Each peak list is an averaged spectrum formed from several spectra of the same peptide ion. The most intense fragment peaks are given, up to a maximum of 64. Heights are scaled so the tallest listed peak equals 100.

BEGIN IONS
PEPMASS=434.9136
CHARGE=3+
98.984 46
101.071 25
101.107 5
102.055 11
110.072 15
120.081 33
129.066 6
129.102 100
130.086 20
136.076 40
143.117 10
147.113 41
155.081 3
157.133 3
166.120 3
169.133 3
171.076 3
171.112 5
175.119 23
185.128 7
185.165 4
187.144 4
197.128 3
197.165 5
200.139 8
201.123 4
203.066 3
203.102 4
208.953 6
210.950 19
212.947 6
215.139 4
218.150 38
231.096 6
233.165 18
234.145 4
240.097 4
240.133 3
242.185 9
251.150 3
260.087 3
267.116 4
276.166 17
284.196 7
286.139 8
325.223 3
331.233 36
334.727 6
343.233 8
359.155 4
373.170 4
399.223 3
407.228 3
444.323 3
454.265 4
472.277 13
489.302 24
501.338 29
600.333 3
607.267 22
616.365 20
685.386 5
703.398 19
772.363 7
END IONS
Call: KITEQSDGLLAK (99%)
Molecular formula: C56H99N15O20
Calculated mass: 1301.7191 Da
Matched intensity: 54%
Bond coverage: 9 of 11
Protein: PTS system glucitol/sorbitol-specific EIIB component (srlE, P56580)
Position in protein: 139-150
Taxon: Escherichia coli
Fragment ions:
- imm(Q), 101.07
- a1, 101.11
- imm(E), 102.06
- y1-H2O, 129.10
- y1-NH3, 130.09
- y1, 147.11
- y3^2+, 166.12
- y2-H2O, 200.14
- y2-NH3, 201.12
- y2, 218.15
- b2, 242.19
- int. SDG, 260.09
- int. GLL, 284.20
- int. DGL, 286.14
- b3-H2O, 325.22
- y3, 331.23
- b3, 343.23
- int. TEQ, 359.16
- int. SDGL, 373.17
- int. DGLL, 399.22
- y8-H2O^2+, 407.23
- b4-H2O, 454.27
- b4, 472.28
- y5, 501.34
- b5, 600.33
- y6, 616.37
- y7-H2O, 685.39
- y7, 703.40

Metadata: Sampled organism(s): Escherichia coli. Ions fragmented via HCD.